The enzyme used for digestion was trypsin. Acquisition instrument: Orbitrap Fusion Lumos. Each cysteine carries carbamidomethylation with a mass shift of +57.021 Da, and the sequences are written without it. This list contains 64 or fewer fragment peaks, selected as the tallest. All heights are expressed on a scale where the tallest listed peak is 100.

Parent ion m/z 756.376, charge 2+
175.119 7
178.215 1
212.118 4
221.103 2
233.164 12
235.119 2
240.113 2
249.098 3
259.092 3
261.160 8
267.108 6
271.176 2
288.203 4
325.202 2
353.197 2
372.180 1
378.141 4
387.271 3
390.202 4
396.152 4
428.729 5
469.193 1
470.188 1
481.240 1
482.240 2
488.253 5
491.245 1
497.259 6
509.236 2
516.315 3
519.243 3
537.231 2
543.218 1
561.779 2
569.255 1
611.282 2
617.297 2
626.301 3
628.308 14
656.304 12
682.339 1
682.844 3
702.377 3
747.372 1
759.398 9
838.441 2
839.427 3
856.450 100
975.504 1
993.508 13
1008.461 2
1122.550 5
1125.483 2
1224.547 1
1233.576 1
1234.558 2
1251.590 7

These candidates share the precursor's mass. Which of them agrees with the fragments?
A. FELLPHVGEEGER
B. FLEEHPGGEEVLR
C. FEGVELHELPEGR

(B)
Matched b and y ions: 5 for A, 21 for B and 2 for C.

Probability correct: 99%
Ions assigned:
175.119	y1+ +R
288.203	y2+ +L
387.271	y3+ +V
516.315	y4+ +E
702.377	y6+ +GE
759.398	y7+ +G
856.450	y8+ +P
428.729	y8++
993.508	y9+ +H
497.259	y9++
1122.550	y10+ +E
561.779	y10++
1251.590	y11+ +E
626.301	y11++
682.844	y12++ +L
261.160	b2+ +FL
390.202	b3+ +E
519.243	b4+ +E
656.304	b5+ +H
1125.483	b10+
1224.547	b11+ +V
271.176	y2-NH3+
838.441	y8-H2O+
839.427	y8-NH3+
975.504	y9-H2O+
488.253	y9-H2O++
1233.576	y11-H2O+
1234.558	y11-NH3+
617.297	y11-H2O++
233.164	a2+
628.308	a5+
747.372	parent-H2O++
235.119	int. HP
249.098	int. EH-H2O
259.092	int. EE
267.108	int. EH
378.141	int. EEH-H2O
396.152	int. EEH
470.188	int. PGGEE
509.236	int. LEEH
569.255	int. PGGEEV